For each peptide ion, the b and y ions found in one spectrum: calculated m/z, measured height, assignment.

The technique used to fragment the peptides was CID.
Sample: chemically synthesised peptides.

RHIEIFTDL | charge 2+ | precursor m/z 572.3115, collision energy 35
mz=247.129 int=9 = y2,
mz=268.651 int=1 = b4^2+,
mz=294.167 int=3 = b2,
mz=325.193 int=1 = b5^2+,
mz=348.177 int=9 = y3,
mz=398.727 int=6 = b6^2+,
mz=407.251 int=8 = b3,
mz=449.251 int=12 = b7^2+,
mz=494.261 int=1 = y8^2+,
mz=495.245 int=22 = y4,
mz=506.764 int=100 = b8^2+,
mz=536.294 int=12 = b4,
mz=608.329 int=4 = y5,
mz=649.378 int=38 = b5,
mz=737.372 int=4 = y6,
mz=796.446 int=25 = b6,
mz=850.456 int=2 = y7,
mz=897.494 int=17 = b7,
mz=1012.521 int=5 = b8

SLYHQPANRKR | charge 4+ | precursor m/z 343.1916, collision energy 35
mz=152.111 int=1 = y2^2+,
mz=153.777 int=1 = y3^3+,
mz=175.119 int=1 = y1,
mz=201.123 int=6 = b2,
mz=215.470 int=1 = y5^3+,
mz=230.161 int=1 = y3^2+,
mz=247.821 int=1 = y6^3+,
mz=251.126 int=1 = b4^2+,
mz=287.183 int=1 = y4^2+,
mz=290.507 int=1 = y7^3+,
mz=303.214 int=1 = y2,
mz=315.156 int=1 = b5^2+,
mz=322.701 int=1 = y5^2+,
mz=336.193 int=2 = y8^3+,
mz=356.518 int=1 = b9^3+,
mz=364.187 int=1 = b3,
mz=371.228 int=4 = y6^2+,
mz=390.548 int=100 = y9^3+,
mz=399.201 int=1 = b7^2+,
mz=399.216 int=1 = b10^3+,
mz=428.242 int=5 = y10^3+,
mz=435.257 int=4 = y7^2+,
mz=456.222 int=1 = b8^2+,
mz=459.315 int=1 = y3,
mz=501.246 int=1 = b4,
mz=503.786 int=1 = y8^2+,
mz=534.273 int=1 = b9^2+,
mz=573.358 int=1 = y4,
mz=585.318 int=1 = y9^2+,
mz=598.320 int=1 = b10^2+,
mz=629.304 int=1 = b5,
mz=641.860 int=1 = y10^2+,
mz=644.395 int=1 = y5

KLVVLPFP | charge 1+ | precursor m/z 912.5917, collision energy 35
mz=263.139 int=1 = y2,
mz=341.255 int=4 = b3,
mz=360.192 int=6 = y3,
mz=440.323 int=5 = b4,
mz=473.276 int=6 = y4,
mz=553.407 int=100 = b5,
mz=572.344 int=2 = y5,
mz=650.460 int=19 = b6,
mz=671.413 int=1 = y6,
mz=784.497 int=2 = y7,
mz=797.528 int=85 = b7

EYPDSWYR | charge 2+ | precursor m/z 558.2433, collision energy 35
mz=175.119 int=2 = y1,
mz=293.113 int=8 = b2,
mz=306.150 int=1 = y4^2+,
mz=338.182 int=15 = y2,
mz=390.166 int=1 = b3,
mz=412.190 int=100 = y6^2+,
mz=493.722 int=3 = y7^2+,
mz=505.193 int=1 = b4,
mz=524.262 int=8 = y3,
mz=592.225 int=1 = b5,
mz=611.294 int=5 = y4,
mz=726.321 int=4 = y5,
mz=778.304 int=1 = b6,
mz=823.373 int=27 = y6,
mz=941.368 int=1 = b7,
mz=986.437 int=3 = y7

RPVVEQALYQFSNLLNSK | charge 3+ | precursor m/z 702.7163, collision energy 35
mz=231.140 int=1 = y4^2+,
mz=234.145 int=5 = y2,
mz=254.161 int=1 = b2,
mz=291.174 int=1 = b5^2+,
mz=348.188 int=29 = y3,
mz=353.230 int=1 = b3,
mz=355.203 int=2 = b6^2+,
mz=388.219 int=1 = y7^2+,
mz=390.722 int=7 = b7^2+,
mz=447.264 int=15 = b8^2+,
mz=452.298 int=2 = b4,
mz=461.272 int=18 = y4,
mz=525.783 int=5 = y9^2+,
mz=528.795 int=30 = b9^2+,
mz=574.356 int=8 = y5,
mz=581.341 int=4 = b5,
mz=592.825 int=31 = b10^2+,
mz=607.314 int=6 = y10^2+,
mz=663.856 int=3 = y11^2+,
mz=666.359 int=46 = b11^2+,
mz=688.399 int=19 = y6,
mz=709.399 int=3 = b6,
mz=709.875 int=3 = b12^2+,
mz=763.404 int=1 = y13^2+,
mz=766.896 int=4 = b13^2+,
mz=775.431 int=27 = y7,
mz=780.436 int=10 = b7,
mz=823.438 int=43 = b14^2+,
mz=827.925 int=1 = y14^2+,
mz=877.460 int=1 = y15^2+,
mz=879.981 int=100 = b15^2+,
mz=893.520 int=23 = b8,
mz=922.499 int=23 = y8,
mz=937.002 int=45 = b16^2+,
mz=975.520 int=1 = y17^2+,
mz=980.518 int=10 = b17^2+,
mz=1050.558 int=11 = y9,
mz=1056.584 int=6 = b9,
mz=1184.642 int=3 = b10,
mz=1213.621 int=5 = y10,
mz=1326.705 int=1 = y11,
mz=1331.711 int=1 = b11,
mz=1397.742 int=1 = y12,
mz=1418.743 int=1 = b12

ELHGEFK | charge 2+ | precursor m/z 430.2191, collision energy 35
mz=147.113 int=10 = y1,
mz=219.111 int=1 = b4^2+,
mz=240.626 int=2 = y4^2+,
mz=243.134 int=13 = b2,
mz=294.181 int=42 = y2,
mz=309.156 int=100 = y5^2+,
mz=357.166 int=8 = b6^2+,
mz=365.698 int=43 = y6^2+,
mz=380.193 int=25 = b3,
mz=423.224 int=14 = y3,
mz=437.214 int=2 = b4,
mz=480.245 int=53 = y4,
mz=566.257 int=26 = b5,
mz=617.304 int=54 = y5,
mz=713.325 int=21 = b6,
mz=730.388 int=7 = y6

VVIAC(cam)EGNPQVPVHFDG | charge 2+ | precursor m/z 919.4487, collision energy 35
mz=312.228 int=1 = b3,
mz=338.135 int=1 = y3,
mz=383.265 int=1 = b4,
mz=475.194 int=5 = y4,
mz=498.251 int=1 = y9^2+,
mz=543.296 int=2 = b5,
mz=555.272 int=1 = y10^2+,
mz=574.262 int=1 = y5,
mz=583.783 int=1 = y11^2+,
mz=648.304 int=1 = y12^2+,
mz=671.315 int=100 = y6,
mz=672.339 int=23 = b6,
mz=728.320 int=2 = y13^2+,
mz=729.360 int=3 = b7,
mz=750.885 int=1 = b14^2+,
mz=763.838 int=6 = y14^2+,
mz=770.383 int=11 = y7,
mz=820.380 int=11 = y15^2+,
mz=824.419 int=7 = b15^2+,
mz=843.403 int=21 = b8,
mz=869.914 int=2 = y16^2+,
mz=881.933 int=5 = b16^2+,
mz=898.442 int=1 = y8,
mz=940.456 int=1 = b9,
mz=995.495 int=46 = y9,
mz=1068.514 int=9 = b10,
mz=1109.537 int=5 = y10,
mz=1166.559 int=10 = y11,
mz=1167.583 int=89 = b11,
mz=1264.635 int=1 = b12,
mz=1295.601 int=5 = y12,
mz=1363.704 int=2 = b13,
mz=1455.632 int=4 = y13,
mz=1526.669 int=3 = y14,
mz=1639.753 int=1 = y15,
mz=1647.831 int=1 = b15

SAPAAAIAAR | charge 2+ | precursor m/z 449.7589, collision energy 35
mz=159.076 int=1 = b2,
mz=175.119 int=1 = y1,
mz=246.156 int=4 = y2,
mz=256.129 int=1 = b3,
mz=286.679 int=1 = y6^2+,
mz=317.193 int=3 = y3,
mz=327.166 int=1 = b4,
mz=370.724 int=100 = y8^2+,
mz=398.203 int=3 = b5,
mz=406.243 int=1 = y9^2+,
mz=430.277 int=3 = y4,
mz=469.241 int=2 = b6,
mz=501.314 int=5 = y5,
mz=572.352 int=2 = y6,
mz=582.325 int=3 = b7,
mz=643.389 int=1 = y7,
mz=653.362 int=4 = b8,
mz=724.399 int=1 = b9,
mz=740.441 int=6 = y8

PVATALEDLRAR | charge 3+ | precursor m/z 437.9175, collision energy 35
mz=175.119 int=1 = y1,
mz=197.128 int=7 = b2,
mz=201.632 int=1 = y3^2+,
mz=246.156 int=1 = y2,
mz=258.174 int=22 = y4^2+,
mz=268.166 int=2 = b3,
mz=315.688 int=2 = y5^2+,
mz=369.213 int=1 = b4,
mz=380.209 int=1 = y6^2+,
mz=402.257 int=1 = y3,
mz=440.250 int=1 = b5,
mz=472.270 int=4 = y8^2+,
mz=515.341 int=2 = y4,
mz=522.793 int=8 = y9^2+,
mz=533.798 int=1 = b10^2+,
mz=553.334 int=1 = b6,
mz=558.312 int=100 = y10^2+,
mz=569.317 int=1 = b11^2+,
mz=607.846 int=11 = y11^2+,
mz=630.368 int=1 = y5,
mz=682.377 int=1 = b7,
mz=759.411 int=1 = y6,
mz=797.404 int=4 = b8,
mz=872.495 int=1 = y7,
mz=943.532 int=1 = y8,
mz=1066.589 int=1 = b10

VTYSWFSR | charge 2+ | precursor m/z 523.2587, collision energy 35
mz=175.119 int=1 = y1,
mz=201.123 int=21 = b2,
mz=262.151 int=6 = y2,
mz=298.153 int=1 = y4^2+,
mz=364.187 int=2 = b3,
mz=409.219 int=20 = y3,
mz=423.201 int=22 = y6^2+,
mz=451.219 int=9 = b4,
mz=473.725 int=6 = y7^2+,
mz=595.299 int=21 = y4,
mz=637.298 int=5 = b5,
mz=682.331 int=31 = y5,
mz=784.366 int=3 = b6,
mz=845.394 int=100 = y6,
mz=871.398 int=1 = b7,
mz=946.442 int=9 = y7

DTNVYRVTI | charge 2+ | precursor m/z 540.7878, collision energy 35
mz=217.082 int=10 = b2,
mz=233.150 int=14 = y2,
mz=326.195 int=1 = y5^2+,
mz=331.125 int=17 = b3,
mz=332.218 int=5 = y3,
mz=375.182 int=2 = b6^2+,
mz=424.717 int=3 = b7^2+,
mz=430.193 int=47 = b4,
mz=432.751 int=10 = y7^2+,
mz=475.241 int=40 = b8^2+,
mz=483.274 int=1 = y8^2+,
mz=488.319 int=13 = y4,
mz=593.257 int=6 = b5,
mz=651.382 int=100 = y5,
mz=749.358 int=9 = b6,
mz=750.451 int=14 = y6,
mz=848.426 int=23 = b7,
mz=864.494 int=11 = y7,
mz=949.474 int=17 = b8,
mz=965.541 int=1 = y8

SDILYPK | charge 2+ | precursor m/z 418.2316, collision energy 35
mz=147.113 int=2 = y1,
mz=203.066 int=41 = b2,
mz=244.166 int=29 = y2,
mz=316.150 int=49 = b3,
mz=317.202 int=19 = y5^2+,
mz=374.716 int=1 = y6^2+,
mz=407.229 int=59 = y3,
mz=429.234 int=15 = b4,
mz=520.313 int=91 = y4,
mz=592.298 int=19 = b5,
mz=633.397 int=100 = y5,
mz=689.350 int=2 = b6,
mz=748.424 int=3 = y6